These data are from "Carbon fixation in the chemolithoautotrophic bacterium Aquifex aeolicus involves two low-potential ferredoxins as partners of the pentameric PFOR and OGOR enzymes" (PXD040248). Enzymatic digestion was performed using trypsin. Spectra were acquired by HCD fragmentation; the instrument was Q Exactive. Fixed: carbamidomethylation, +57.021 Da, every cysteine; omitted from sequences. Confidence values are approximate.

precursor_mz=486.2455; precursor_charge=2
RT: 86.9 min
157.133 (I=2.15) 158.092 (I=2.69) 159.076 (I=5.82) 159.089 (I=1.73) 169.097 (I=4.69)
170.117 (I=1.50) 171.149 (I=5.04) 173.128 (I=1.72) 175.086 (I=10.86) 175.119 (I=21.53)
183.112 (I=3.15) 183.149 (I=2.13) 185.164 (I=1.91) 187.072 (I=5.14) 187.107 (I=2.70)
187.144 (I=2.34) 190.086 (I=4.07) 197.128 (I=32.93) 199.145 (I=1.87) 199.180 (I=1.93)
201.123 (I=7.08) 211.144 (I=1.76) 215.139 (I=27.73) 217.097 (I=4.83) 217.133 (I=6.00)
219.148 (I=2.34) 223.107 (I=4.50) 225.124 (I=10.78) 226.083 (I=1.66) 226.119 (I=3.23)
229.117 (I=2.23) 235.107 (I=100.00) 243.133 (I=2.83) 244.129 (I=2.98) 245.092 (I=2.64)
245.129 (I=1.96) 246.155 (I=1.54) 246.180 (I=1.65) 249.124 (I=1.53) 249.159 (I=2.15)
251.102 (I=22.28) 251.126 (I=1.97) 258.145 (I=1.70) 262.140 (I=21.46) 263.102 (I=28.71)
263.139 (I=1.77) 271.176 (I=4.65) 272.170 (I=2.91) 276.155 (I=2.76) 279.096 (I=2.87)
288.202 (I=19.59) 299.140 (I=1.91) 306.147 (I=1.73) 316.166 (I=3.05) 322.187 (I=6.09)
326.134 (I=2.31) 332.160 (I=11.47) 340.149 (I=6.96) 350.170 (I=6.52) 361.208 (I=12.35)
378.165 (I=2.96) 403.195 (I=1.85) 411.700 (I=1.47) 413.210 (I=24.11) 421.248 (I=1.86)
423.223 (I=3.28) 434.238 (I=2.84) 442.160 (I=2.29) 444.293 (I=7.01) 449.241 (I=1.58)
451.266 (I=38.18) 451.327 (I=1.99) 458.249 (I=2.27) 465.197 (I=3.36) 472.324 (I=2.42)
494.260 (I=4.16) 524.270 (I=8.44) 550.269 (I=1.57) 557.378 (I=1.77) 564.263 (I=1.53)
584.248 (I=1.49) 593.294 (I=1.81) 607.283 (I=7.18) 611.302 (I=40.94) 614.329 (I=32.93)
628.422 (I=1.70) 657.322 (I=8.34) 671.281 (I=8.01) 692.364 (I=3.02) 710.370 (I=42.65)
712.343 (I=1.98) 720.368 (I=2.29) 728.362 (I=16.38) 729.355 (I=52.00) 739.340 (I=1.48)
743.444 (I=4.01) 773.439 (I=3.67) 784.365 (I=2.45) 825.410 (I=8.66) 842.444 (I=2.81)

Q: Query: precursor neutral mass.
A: Subtract 1.00728 from the m/z and multiply the result by 2: 970.476 Da.

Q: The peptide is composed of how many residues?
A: Length: 7 residues.

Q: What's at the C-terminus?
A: Arginine, symbol R.

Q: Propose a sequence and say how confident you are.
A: ELDYYLR
Match confidence: 0.99

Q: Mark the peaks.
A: y(1) at 175.119 | y(2) at 288.202 | y(3) at 451.266 | y(4) at 614.329 | y(5) at 729.355 | y(6) at 842.444 | b(2) at 243.133 | y(1)-NH3 at 158.092 | y(2)-NH3 at 271.176 | y(3)-NH3 at 434.238 | y(6)-NH3 at 825.410 | y(6)-NH3 2+ at 413.210 | b(2)-H2O at 225.124 | b(3)-H2O at 340.149 | a(2) at 215.139 | internal DYY at 442.160
Further peaks fit a co-eluting peptide: FPAYAFEK (2+, m/z 486.75): b(2) at 245.129 | y(2) at 276.155 | b(3) at 316.166 | y(3) at 423.223 | y(4) at 494.260 | b(5) at 550.269 | y(5) at 657.322 | y(6) at 728.362